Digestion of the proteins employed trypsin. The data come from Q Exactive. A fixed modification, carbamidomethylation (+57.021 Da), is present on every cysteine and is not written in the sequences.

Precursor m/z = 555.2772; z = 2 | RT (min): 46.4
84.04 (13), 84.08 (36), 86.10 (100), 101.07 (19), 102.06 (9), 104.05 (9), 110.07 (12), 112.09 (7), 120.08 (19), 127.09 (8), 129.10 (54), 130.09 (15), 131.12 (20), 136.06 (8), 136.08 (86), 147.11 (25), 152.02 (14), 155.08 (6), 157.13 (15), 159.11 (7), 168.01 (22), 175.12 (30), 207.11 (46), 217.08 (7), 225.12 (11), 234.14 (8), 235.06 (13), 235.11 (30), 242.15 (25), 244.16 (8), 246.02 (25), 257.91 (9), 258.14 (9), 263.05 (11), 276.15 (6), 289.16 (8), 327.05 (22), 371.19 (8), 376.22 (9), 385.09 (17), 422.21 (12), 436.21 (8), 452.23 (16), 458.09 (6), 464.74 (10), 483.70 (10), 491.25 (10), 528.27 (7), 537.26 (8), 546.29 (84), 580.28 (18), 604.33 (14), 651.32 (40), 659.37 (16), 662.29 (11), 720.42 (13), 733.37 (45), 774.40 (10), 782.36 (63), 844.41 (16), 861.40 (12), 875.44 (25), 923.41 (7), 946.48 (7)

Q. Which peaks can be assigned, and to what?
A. 147.11 (y1) | 546.29 (y5) | 659.37 (y6) | 774.40 (y7) | 875.44 (y8) | 946.48 (y9) | 235.11 (b2) | 129.10 (y1-H2O) | 130.09 (y1-NH3) | 258.14 (y2-NH3) | 528.27 (y5-H2O) | 464.74 (y9-H2O^2) | 207.11 (a2) | 84.04 (immonium Q-NH3) | 84.08 (immonium K-NH3) | 86.10 (immonium L/I) | 101.07 (immonium Q) | 136.08 (immonium Y)

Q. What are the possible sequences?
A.
  YATDIPSSQK - confident